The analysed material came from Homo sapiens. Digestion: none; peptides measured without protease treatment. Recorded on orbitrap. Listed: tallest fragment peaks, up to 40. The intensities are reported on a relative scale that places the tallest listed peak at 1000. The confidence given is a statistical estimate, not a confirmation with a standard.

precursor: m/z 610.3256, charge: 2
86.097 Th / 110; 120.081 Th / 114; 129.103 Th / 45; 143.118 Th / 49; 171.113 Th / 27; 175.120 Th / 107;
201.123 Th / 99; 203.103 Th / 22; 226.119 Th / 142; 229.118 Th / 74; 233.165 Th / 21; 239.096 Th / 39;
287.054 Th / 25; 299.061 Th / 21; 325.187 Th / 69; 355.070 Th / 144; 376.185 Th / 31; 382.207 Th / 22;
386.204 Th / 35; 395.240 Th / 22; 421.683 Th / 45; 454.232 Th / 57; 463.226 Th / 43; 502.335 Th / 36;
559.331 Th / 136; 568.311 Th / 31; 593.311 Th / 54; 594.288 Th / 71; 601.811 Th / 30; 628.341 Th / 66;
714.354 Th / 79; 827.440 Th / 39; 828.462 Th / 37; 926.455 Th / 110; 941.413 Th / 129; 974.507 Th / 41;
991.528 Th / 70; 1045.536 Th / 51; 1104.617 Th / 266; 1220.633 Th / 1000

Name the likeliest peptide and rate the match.
DIFLGDRVER (99%)

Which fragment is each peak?
y1 (175.12), y4 (559.33), y8 (991.53), y9 (1104.62), b2 (229.12), b3 (376.19), b9 (1045.54), y3-NH3 (386.20), y6-NH3 (714.35), y7-NH3 (827.44), y8-NH3 (974.51), a2 (201.12), p-NH3++ (601.81), immonium L/I (86.10), immonium F (120.08)

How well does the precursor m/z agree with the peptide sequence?
By calculation the m/z is 610.3251, which means an error of +0.8 ppm.